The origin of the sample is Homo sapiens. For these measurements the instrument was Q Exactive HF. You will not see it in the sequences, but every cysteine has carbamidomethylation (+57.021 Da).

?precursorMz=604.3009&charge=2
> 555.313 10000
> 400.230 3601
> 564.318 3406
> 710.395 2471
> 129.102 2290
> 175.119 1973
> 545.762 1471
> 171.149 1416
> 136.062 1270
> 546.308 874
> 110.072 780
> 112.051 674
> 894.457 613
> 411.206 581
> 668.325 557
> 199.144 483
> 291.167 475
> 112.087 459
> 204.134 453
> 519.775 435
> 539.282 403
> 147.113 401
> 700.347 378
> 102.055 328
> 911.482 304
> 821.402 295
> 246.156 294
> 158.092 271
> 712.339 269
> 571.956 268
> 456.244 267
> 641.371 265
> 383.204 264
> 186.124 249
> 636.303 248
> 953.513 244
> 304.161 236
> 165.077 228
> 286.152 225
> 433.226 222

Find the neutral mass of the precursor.
Computed: 1206.587 Da. Method: (m/z − 1.00728) × 2.

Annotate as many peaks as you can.
ion	m/z
R-NH3 immonium	112.087
y1-NH3	158.092
a2	171.149
y1	175.119
b2	199.144
y2	246.156
y3-NH3	286.152
y4-NH3	383.204
y4	400.230
y9-H3PO4^2	456.244
y10-H2O^2	545.762
precursor-H3PO4^2	555.313
b6	641.371
b7-H3PO4	710.395
y9-H3PO4	911.482

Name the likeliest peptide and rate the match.
VVTNARS(ph)PGAR
Reliability: 0.98
Close rivals: none close

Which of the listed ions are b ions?
b2 and b6.

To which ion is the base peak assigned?
Ion: precursor-H3PO4^2. m/z: 555.313. Corresponds to the whole peptide after loss of phosphoric acid.

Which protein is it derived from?
Scaffold attachment factor B1 (SAFB, Q15424), residues 437 to 447 (other genes whose proteins hold it: 1).